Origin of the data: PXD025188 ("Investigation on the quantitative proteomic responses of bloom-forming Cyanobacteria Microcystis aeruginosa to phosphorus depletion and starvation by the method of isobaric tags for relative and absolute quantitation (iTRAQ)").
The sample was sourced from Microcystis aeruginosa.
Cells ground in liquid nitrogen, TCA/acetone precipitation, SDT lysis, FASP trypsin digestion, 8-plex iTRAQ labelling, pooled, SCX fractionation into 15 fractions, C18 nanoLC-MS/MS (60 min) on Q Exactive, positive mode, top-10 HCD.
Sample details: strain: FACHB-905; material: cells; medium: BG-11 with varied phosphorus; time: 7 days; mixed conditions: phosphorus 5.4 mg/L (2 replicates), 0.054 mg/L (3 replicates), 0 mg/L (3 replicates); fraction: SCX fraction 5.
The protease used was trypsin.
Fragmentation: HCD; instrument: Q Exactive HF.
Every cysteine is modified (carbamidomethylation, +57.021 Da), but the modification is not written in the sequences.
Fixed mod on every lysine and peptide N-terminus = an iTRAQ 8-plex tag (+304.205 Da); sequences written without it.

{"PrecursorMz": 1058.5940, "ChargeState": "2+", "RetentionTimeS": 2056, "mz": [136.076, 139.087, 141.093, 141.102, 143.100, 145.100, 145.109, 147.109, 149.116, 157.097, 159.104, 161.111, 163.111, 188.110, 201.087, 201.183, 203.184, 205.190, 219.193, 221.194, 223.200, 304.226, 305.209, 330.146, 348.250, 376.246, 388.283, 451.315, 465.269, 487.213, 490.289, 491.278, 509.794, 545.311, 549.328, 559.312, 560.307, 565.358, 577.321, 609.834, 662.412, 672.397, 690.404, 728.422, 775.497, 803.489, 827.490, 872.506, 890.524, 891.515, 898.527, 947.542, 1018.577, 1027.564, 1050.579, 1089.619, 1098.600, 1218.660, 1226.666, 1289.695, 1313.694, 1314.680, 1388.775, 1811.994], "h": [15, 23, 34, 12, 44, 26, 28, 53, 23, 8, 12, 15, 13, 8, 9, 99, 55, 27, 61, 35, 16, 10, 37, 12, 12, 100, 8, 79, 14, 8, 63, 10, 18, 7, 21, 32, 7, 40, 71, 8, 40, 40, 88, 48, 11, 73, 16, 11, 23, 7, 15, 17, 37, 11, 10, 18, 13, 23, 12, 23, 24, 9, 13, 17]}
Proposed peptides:
- ANSLISGAAQ[+0.9840]AVYNK	firm, 99%
Mods: deamidation on Q10
Calculated mass: 2115.1785 Da
Share of listed intensity explained: 58%
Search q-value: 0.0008
Protein match: Phycocyanin alpha subunit (cpcA1, B0JHB6)
Residues: 48-62
Organism: Microcystis aeruginosa
Peaks accounted for:
136.076  immonium Y
201.087  internal AQ[+0.9840]
305.209  cleaved tag
348.250  a1
376.246  b1
451.315  y1
490.289  b2
549.328  a3
559.312  b3-H2O
565.358  y2
577.321  b3
662.412  a4
672.397  b4-H2O
690.404  b4
728.422  y3
775.497  a5
803.489  b5
827.490  y4
872.506  b6-H2O
890.524  b6
898.527  y5
947.542  b7
1018.577  b8
1027.564  y6
1089.619  b9
1098.600  y7
1218.660  b10
1226.666  y9
1289.695  b11
1313.694  y10
1388.775  b12